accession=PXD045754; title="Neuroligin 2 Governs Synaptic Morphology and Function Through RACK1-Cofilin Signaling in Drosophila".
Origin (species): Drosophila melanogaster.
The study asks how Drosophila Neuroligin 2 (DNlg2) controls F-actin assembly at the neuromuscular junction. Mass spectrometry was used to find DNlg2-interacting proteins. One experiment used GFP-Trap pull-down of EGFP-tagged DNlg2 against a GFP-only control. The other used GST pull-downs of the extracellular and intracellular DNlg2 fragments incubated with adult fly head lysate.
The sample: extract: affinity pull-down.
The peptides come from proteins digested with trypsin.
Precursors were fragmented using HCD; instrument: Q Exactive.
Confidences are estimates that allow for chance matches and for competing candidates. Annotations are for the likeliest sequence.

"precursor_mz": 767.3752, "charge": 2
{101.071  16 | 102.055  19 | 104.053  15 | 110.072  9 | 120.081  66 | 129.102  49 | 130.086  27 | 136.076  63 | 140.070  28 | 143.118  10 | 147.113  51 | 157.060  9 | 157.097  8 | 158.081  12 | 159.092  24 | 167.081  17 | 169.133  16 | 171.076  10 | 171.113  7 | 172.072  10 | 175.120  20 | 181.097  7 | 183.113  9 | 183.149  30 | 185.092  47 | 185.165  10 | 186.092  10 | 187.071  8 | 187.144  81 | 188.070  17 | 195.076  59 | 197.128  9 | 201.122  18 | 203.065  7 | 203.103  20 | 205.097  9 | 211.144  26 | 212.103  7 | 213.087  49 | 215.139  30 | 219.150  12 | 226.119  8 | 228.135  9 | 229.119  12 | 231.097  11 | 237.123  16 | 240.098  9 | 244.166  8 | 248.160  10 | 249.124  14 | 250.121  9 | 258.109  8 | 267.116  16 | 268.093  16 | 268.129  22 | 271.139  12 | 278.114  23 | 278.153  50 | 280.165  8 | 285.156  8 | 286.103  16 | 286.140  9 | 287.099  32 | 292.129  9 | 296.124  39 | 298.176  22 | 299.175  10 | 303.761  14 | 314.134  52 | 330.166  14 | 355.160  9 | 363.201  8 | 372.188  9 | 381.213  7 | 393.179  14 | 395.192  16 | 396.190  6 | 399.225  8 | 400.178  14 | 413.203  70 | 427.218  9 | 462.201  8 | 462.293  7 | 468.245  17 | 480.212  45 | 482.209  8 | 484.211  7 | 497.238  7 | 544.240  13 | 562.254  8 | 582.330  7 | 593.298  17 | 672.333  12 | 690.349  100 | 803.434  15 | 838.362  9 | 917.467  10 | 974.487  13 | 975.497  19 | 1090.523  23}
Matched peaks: y6 = 690.349; int PLSD = 413.203; b3-H2O = 314.134; y1 = 147.113; y2 = 278.153; b2-H2O = 213.087; y1-H2O = 129.102; y4 = 480.212; int DGN = 287.099; y1-NH3 = 130.086; int PLS = 298.176; a2 = 203.103; a1 = 102.055; y5 = 593.298; imm(M) = 104.053; y7 = 803.434; int TLD = 330.166; y3 = 393.179; int PLSDM = 544.240; y6-H2O = 672.333; b2 = 231.097; y8 = 917.467; b4-H2O = 427.218; int LDG = 286.140; y4-H2O = 462.201; int PLS-H2O = 280.165; int GNL = 285.156
Match: ETTLDGNLPLSDMK (confidence 0.99)
Intensity explained: 38%